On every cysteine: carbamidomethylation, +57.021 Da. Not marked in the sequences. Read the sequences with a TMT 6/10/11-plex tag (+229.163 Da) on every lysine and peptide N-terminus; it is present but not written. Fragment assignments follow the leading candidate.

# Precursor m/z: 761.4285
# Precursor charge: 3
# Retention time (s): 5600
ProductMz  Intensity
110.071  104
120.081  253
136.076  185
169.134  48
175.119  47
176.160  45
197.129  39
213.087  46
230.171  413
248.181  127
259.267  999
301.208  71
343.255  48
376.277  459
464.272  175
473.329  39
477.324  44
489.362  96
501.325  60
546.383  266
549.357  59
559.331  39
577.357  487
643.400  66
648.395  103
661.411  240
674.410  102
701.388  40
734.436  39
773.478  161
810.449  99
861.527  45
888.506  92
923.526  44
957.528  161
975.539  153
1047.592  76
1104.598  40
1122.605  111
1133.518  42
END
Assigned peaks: 376.277 -> y1+ | 489.362 -> y2+ | 546.383 -> y3+ | 661.411 -> y4+ | 861.527 -> y6+ | 1047.592 -> y8+ | 301.208 -> b1+ | 464.272 -> b2+ | 577.357 -> b3+ | 674.410 -> b4+ | 773.478 -> b5+ | 888.506 -> b6+ | 975.539 -> b7+ | 1122.605 -> b8+ | 643.400 -> y4-H2O+ | 957.528 -> b7-H2O+ | 1104.598 -> b8-H2O+ | 549.357 -> a3+ | 169.134 -> PV-CO internal | 197.129 -> PV internal | 120.081 -> imm. F | 136.076 -> imm. Y | 230.171 -> whole tag
Proposed sequence: AYLPVN[Deamidated]SFLGETVDGIK (very strong, 99%)
Formula: C100[13C]8H170N20[15N]2O31; Monoisotopic mass: 2281.2611 Da; Bonds covered: 14 of 16; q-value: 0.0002; Protein: Ribosomal protein L11 methyltransferase (prmA, P54460); Organism: Bacillus subtilis; Measured neutral mass: 2281.264 Da

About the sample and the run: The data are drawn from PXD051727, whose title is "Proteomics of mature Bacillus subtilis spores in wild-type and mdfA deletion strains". The sample is from Bacillus subtilis PY79. Sample details: strain: PY79; material: mature spores; extract: high pH reversed-phase peptide fraction; fraction: 4. The peptides come from proteins digested with trypsin. The peptides were measured on Orbitrap Fusion.